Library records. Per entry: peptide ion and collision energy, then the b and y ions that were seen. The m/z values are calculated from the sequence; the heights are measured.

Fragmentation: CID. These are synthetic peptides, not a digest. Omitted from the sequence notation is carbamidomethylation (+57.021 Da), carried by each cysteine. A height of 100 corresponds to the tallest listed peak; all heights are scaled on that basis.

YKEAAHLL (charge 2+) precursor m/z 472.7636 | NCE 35
227.145 2 y4^2
245.186 14 y2
246.626 16 b4^2
292.166 28 b2
327.184 3 y6^2
350.674 22 b6^2
382.245 15 y3
391.232 16 y7^2
407.216 100 b7^2
421.208 17 b3
453.282 10 y4
492.245 3 b4
524.319 17 y5
563.282 6 b5
653.362 75 y6
700.341 26 b6
781.457 3 y7
813.425 8 b7

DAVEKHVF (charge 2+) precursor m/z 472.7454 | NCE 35
166.086 36 y1
187.071 28 b2
265.155 26 y2
265.658 4 y4^2
286.140 17 b3
330.179 3 y5^2
340.672 39 b6^2
379.713 94 y6^2
390.206 100 b7^2
402.214 14 y3
415.182 95 b4
530.309 28 y4
543.277 5 b5
659.351 57 y5
680.336 40 b6
758.420 24 y6
779.405 41 b7

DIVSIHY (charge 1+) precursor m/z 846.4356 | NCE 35
319.140 88 y2
328.187 5 b3
415.219 7 b4
432.224 10 y3
519.256 23 y4
528.303 5 b5
618.325 17 y5
665.362 100 b6
731.409 21 y6

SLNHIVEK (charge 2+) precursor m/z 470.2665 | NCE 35
147.113 2 y1
201.123 100 b2
276.155 3 y2
332.692 4 b6^2
370.208 14 y6^2
375.224 6 y3
426.751 2 y7^2
452.225 32 b4
488.308 3 y4
565.309 2 b5
625.367 4 y5
664.378 4 b6
739.410 11 y6
793.420 9 b7

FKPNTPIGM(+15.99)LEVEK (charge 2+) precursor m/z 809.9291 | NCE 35
276.155 9 y2
375.224 2 y3
504.266 1 y4
516.276 3 y9^2
558.299 13 b10^2
566.800 2 y10^2
588.314 3 b5
617.350 3 y5
672.355 100 b12^2
736.876 6 b13^2
764.386 1 y6
798.451 1 b7
821.407 6 y7
934.491 2 y8
1002.508 2 b9
1031.544 38 y9
1115.592 2 b10
1132.592 9 y10
1244.634 4 b11
1246.635 3 y11
1343.688 58 y12
1472.745 2 b13

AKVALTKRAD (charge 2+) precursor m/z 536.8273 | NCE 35
200.139 7 b2
299.208 7 b3
361.183 6 y3
370.245 3 b4
387.727 1 y7^2
434.790 5 b8^2
437.261 21 y8^2
470.309 9 b9^2
483.329 100 b5
489.278 7 y4
501.309 4 y9^2
584.377 2 b6
590.326 15 y5
703.410 13 y6
712.472 2 b7
774.447 23 y7
873.515 15 y8

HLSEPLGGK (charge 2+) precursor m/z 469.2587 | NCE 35
147.113 3 y1
204.134 4 y2
234.116 2 b4^2
251.150 53 b2
261.156 13 y3
338.182 2 b3
344.187 2 y7^2
367.695 1 b7^2
374.240 6 y4
396.206 2 b8^2
400.729 6 y8^2
471.293 2 y5
564.278 4 b5
600.335 9 y6
677.362 8 b6
687.367 100 y7
734.383 4 b7
791.405 7 b8
800.451 47 y8

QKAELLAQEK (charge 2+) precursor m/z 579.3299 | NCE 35
475.251 8 y4
570.325 100 b5
588.335 8 y5
701.419 4 y6
901.499 12 y8

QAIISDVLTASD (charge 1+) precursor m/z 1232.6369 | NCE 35
506.246 3 y5
513.303 3 b5
628.330 4 b6
720.341 3 y7
727.398 25 b7
807.373 8 y8
840.483 38 b8
920.457 8 y9
941.530 37 b9
1012.567 100 b10
1033.541 4 y10
1099.599 95 b11

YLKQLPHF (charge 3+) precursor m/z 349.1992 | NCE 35
166.086 16 y1
200.603 5 y3^2
257.145 6 y4^2
267.158 4 b4^2
277.155 14 b2
303.145 13 y2
321.174 11 y5^2
323.700 27 b5^2
372.226 2 b6^2
385.221 59 y6^2
400.198 100 y3
405.250 7 b3
440.756 30 b7^2
441.763 64 y7^2
513.282 8 y4
533.308 23 b4
641.341 3 y5
646.392 1 b5
743.445 2 b6

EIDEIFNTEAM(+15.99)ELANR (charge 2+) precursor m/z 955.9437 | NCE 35
289.162 8 y2
358.161 9 b3
360.199 24 y3
473.283 15 y4
487.203 17 b4
582.769 16 y10^2
600.288 19 b5
602.326 21 y5
656.304 2 y11^2
712.846 3 y12^2
747.356 13 b6
749.361 26 y6
777.367 2 y13^2
820.398 46 y7
834.880 6 y14^2
861.399 10 b7
891.422 5 y15^2
949.441 3 y8
1050.488 42 y9
1091.489 9 b9
1162.526 8 b10
1164.531 68 y10
1309.562 9 b11
1311.600 100 y11
1424.684 14 y12
1438.604 9 b12
1551.688 23 b13
1553.726 3 y13
1622.725 16 b14
1668.753 2 y14
1736.768 8 b15

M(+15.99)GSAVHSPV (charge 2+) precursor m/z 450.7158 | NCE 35
205.064 60 b2
215.139 100 y2
292.096 21 b3
300.134 2 b6^2
302.171 45 y3
305.171 2 y6^2
343.650 9 b7^2
348.687 5 y7^2
363.133 13 b4
377.198 10 y8^2
392.176 29 b8^2
439.230 36 y4
462.202 10 b5
538.298 27 y5
599.261 40 b6
609.336 51 y6
686.293 74 b7
696.367 31 y7
753.389 16 y8
783.345 1 b8

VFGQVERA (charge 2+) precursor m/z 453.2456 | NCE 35
246.156 5 y2
247.144 33 b2
304.166 4 b3
330.177 2 y6^2
375.199 16 y3
403.711 16 y7^2
408.722 20 b7^2
432.224 11 b4
474.267 20 y4
531.293 7 b5
602.326 6 y5
659.347 100 y6
660.335 32 b6
806.416 6 y7